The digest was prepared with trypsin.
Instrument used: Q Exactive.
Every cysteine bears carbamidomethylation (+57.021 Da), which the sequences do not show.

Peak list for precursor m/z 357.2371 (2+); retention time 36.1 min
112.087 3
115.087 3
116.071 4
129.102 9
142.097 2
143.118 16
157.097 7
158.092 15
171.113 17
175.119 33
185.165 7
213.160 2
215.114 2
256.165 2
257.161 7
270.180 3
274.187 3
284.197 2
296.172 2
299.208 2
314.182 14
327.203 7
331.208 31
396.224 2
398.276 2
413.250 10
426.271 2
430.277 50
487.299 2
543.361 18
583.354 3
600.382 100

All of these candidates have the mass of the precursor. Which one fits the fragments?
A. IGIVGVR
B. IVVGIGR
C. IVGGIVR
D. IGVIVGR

A

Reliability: secure, 99%
Fragment assignments:
y1: 175.119
y2: 274.187
y3: 331.208
y4: 430.277
y5: 543.361
y6: 600.382
b2: 171.113
b3: 284.197
y1-17: 158.092
y2-17: 257.161
y3-17: 314.182
y4-17: 413.250
y6-17: 583.354
a2: 143.118
int VG-28: 129.102
int VG: 157.097
int IV-28: 185.165
int IV: 213.160
int VGV: 256.165
int GIV: 270.180
int GIVG: 327.203
immonium R-17: 112.087